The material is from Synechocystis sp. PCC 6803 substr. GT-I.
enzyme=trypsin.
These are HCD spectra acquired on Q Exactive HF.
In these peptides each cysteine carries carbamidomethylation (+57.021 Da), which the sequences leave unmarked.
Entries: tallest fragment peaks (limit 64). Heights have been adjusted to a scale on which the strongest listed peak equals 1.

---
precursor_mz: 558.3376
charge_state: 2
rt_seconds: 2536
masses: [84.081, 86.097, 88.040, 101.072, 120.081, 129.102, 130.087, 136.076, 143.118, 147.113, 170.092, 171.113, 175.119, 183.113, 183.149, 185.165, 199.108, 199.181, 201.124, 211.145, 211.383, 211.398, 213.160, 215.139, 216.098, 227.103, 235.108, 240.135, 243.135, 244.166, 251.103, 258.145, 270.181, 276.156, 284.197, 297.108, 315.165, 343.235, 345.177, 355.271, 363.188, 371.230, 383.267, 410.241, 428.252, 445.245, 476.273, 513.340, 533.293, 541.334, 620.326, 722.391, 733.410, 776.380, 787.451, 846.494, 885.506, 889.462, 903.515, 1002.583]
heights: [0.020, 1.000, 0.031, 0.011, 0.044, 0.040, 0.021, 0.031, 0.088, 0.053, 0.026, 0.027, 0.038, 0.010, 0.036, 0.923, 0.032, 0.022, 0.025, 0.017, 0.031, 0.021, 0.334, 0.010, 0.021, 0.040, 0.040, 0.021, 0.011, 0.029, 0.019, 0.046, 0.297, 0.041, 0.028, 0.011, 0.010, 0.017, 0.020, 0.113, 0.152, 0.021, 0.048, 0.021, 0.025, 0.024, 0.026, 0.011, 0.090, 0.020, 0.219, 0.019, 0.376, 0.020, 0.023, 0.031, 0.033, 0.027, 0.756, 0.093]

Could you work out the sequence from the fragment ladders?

The precursor has m/z 558.3376 and charge 2+, which gives a neutral mass of 1114.661 Da.

The y ladder begins at 19.018 (water plus a proton) and is read from the C-terminus:
y1 147.113: +128.095 = K
y2 276.156: +129.043 = E
y3 363.188: +87.032 = S
y4 476.273: +113.085 = L/I
y5 533.293: +57.020 = G
y6 620.326: +87.033 = S
y7 733.410: +113.084 = L/I
y8 846.494: +113.084 = L/I
y9 903.515: +57.021 = G
y10 1002.583: +99.068 = V
What remains between the final y ion and the whole peptide (MH+)? 113.08 = L/I

b series, reading in from the N-terminus, initial value a proton (1.007):
b2 213.160: +212.153 = a mass that would fit L/I + V
b3 270.181: +57.021 = G
b4 383.267: +113.086 = L/I

Result: IVGIISGISEK, 1114.660 Da (calculated). Note that the steps do not separate L from I.

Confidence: high
Assigned peaks:
86.10: imm(L/I)
185.17: a2
903.52: y9
733.41: y7
213.16: b2
270.18: b3
620.33: y6
363.19: y3
355.27: a4
1002.58: y10
533.29: y5
143.12: int. GI-CO
147.11: y1
383.27: b4
258.15: y2-H2O
276.16: y2
129.10: y1-H2O
885.51: y9-H2O
846.49: y8
284.20: int. GII
171.11: int. GI
476.27: y4
201.12: int. IS
371.23: int. GIIS
130.09: y1-NH3
345.18: y3-H2O
84.08: imm(K-NH3)
183.11: int. IS-H2O